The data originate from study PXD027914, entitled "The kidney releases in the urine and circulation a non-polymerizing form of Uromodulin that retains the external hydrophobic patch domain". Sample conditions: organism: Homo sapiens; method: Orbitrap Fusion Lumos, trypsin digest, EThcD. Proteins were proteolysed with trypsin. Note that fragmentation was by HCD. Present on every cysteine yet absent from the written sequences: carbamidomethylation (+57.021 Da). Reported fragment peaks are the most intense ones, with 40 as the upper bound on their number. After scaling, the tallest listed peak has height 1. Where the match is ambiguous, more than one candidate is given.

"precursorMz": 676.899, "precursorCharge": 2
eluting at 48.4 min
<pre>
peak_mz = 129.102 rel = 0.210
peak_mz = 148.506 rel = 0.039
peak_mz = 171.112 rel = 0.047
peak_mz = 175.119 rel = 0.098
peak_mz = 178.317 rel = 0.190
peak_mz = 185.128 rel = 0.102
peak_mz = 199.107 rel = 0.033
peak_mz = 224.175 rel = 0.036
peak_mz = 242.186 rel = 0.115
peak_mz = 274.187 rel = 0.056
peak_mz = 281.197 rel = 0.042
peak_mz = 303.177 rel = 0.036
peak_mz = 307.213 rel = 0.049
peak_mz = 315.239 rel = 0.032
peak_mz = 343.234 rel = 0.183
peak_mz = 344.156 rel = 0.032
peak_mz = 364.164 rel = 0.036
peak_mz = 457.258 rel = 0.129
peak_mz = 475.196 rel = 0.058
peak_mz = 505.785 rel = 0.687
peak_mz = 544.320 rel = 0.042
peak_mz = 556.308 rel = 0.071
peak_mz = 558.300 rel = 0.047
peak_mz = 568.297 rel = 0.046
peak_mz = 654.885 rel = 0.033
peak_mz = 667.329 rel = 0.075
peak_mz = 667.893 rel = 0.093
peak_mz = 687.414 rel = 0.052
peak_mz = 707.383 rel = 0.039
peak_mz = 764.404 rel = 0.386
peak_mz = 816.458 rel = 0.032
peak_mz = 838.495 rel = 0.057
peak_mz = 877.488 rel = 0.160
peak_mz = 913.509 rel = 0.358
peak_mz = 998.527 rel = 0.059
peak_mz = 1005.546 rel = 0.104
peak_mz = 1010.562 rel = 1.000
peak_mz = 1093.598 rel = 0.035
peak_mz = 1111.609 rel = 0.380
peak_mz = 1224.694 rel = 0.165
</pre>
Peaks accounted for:
175.119 → y1+ +R
687.414 → y6+
816.458 → y7+ +E
913.509 → y8+ +P
457.258 → y8++
1010.562 → y9+ +P
505.785 → y9++
1111.609 → y10+ +T
556.308 → y10++
1224.694 → y11+ +L
242.186 → b2+ +KL
343.234 → b3+ +T
1093.598 → y10-H2O+
224.175 → b2-H2O+
315.239 → a3+
667.893 → parent-H2O++
171.112 → internal TP-CO
185.128 → internal AL
199.107 → internal TP
Call: KLTPPETNALIR
Certainty: very high
Chemical formula: C60H105N17O18
Theoretical neutral mass: 1351.7823 Da
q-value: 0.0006
Observed mass: 1351.783 Da